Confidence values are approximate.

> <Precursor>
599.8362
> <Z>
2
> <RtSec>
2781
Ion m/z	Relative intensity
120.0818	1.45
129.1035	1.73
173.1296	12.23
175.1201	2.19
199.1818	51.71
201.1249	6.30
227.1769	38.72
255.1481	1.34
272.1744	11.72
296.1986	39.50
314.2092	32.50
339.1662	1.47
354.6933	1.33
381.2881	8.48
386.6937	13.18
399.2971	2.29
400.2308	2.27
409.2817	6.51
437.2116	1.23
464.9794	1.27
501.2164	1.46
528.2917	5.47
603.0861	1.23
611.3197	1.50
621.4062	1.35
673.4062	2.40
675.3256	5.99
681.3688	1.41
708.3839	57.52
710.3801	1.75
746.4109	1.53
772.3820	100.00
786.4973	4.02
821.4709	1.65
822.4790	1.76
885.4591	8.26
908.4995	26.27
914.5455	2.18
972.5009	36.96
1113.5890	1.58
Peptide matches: {"LLSLPM[Oxidation]QQPR": "almost certain, 99%"}
Modifications: oxidation on M6
Chemical formula: C52H91N15O15S
Theoretical neutral mass: 1197.6540 Da
Error: +3.2 ppm
Protein: CMP-N-acetylneuraminate-beta-galactosamide-alpha-2,3-sialyltransferase 4 (ST3GAL4, Q11206)
Protein positions: 244-253
Protein's organism: Homo sapiens
Identified fragments: 175.12 y1 +R | 272.17 y2 +P | 400.23 y3 +Q | 528.29 y4 +Q | 675.33 y5 +M[Oxidation] | 772.38 y6 +P | 386.69 y6++ | 885.46 y7 +L | 972.50 y8 +S | 227.18 b2 +LL | 314.21 b3 +S | 255.15 y2-NH3 | 708.38 y6-CH4SO | 354.69 y6-CH4SO++ | 821.47 y7-CH4SO | 908.50 y8-CH4SO | 296.20 b3-H2O | 409.28 b4-H2O | 199.18 a2 | 173.13 internal LS-CO | 201.12 internal LS | 501.22 internal PM[Oxidation]QQ

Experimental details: Derived from Homo sapiens. The protease used was trypsin. Tandem mass spectra were obtained by HCD.